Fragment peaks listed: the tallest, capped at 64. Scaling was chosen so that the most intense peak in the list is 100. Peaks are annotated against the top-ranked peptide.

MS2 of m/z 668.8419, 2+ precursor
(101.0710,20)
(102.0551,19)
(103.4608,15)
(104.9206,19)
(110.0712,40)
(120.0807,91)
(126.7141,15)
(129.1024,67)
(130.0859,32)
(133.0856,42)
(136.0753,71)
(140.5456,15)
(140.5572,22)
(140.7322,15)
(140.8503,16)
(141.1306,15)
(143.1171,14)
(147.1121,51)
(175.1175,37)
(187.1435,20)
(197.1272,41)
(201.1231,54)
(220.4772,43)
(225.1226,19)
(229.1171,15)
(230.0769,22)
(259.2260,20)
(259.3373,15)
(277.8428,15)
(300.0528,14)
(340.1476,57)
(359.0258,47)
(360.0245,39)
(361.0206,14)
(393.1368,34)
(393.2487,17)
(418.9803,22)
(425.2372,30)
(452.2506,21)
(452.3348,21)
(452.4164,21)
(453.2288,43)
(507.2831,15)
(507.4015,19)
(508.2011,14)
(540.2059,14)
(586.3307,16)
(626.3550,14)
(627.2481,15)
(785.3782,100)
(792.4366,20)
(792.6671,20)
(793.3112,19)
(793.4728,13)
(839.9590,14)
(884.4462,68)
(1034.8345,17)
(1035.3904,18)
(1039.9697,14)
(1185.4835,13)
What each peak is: y_1 147.11; y_3 393.25; y_6 785.38; y_7 884.45; b_2 225.12; b_3 340.15; b_4 453.23; y_1-H2O 129.10; y_1-NH3 130.09; a_2 197.13; a_4 425.24; DNY internal 393.14; DNYF internal 540.21; Imm-Q 101.07; Imm-F 120.08; Imm-Y 136.08
Peptide: [Gln->pyro-Glu]-QIDLVDNYFVK (confident, 99%)
Precursor mass error: -1.4 ppm
Backbone bonds with an ion: 6 of 10
Protein match: E3 ubiquitin-protein ligase TRIM33 (TRIM33, Q9UPN9)

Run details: organism=Homo sapiens. Recorded for this sample: strain: HEK293; material: cell lysate; extract: GFP-Trap affinity pull-down. The protease used was trypsin. Instrument: Q Exactive HF-X, HCD.